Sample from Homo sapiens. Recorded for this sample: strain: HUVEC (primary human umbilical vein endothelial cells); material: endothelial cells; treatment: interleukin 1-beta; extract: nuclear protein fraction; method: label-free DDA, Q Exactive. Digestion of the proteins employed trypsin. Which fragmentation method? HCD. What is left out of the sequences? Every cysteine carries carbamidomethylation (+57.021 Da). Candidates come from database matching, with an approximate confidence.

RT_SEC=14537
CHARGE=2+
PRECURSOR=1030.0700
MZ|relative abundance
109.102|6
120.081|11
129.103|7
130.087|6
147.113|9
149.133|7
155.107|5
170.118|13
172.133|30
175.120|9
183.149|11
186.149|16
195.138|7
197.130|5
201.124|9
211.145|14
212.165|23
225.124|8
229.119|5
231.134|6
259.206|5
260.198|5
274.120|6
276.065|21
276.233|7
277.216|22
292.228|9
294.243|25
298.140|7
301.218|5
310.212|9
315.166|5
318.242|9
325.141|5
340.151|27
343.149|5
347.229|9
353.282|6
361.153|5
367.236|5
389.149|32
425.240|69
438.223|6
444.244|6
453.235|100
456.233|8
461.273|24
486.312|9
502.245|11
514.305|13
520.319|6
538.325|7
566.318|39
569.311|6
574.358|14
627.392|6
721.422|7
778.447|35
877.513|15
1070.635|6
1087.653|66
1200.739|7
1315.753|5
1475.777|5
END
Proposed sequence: QLDLLCDIPLVGFINSLK with an M+1 precursor (favoured, 75%) / Q(+0.98)LDLLCDIPLVGFINSLK (outside chance, 10%)
Deamidation and a 13C precursor both add about 1 Da.
From protein: U3 small nucleolar RNA-interacting protein 2 (RRP9, O43818)
Protein's organism: Homo sapiens
Observed mass: 2058.125 Da (M+1 peak)
Ion assignments (first sequence):
147.113 y1
260.198 y2
347.229 y3
461.273 y4
574.358 y5
721.422 y6
778.447 y7
877.513 y8
1087.653 y10
1200.739 y11
1315.753 y12
1475.777 y13
129.103 y1-H2O
130.087 y1-NH3
444.244 y4-NH3
1070.635 y10-NH3
225.124 b2-NH3
340.151 b3-NH3
453.235 b4-NH3
566.318 b5-NH3
183.149 internal IP-CO
201.124 internal SL
211.145 internal IP
229.119 internal LD
274.120 internal LC
276.065 internal CD
310.212 internal PLV
315.166 internal INS
367.236 internal PLVG
389.149 internal LCD
514.305 internal PLVGF
120.081 Imm-F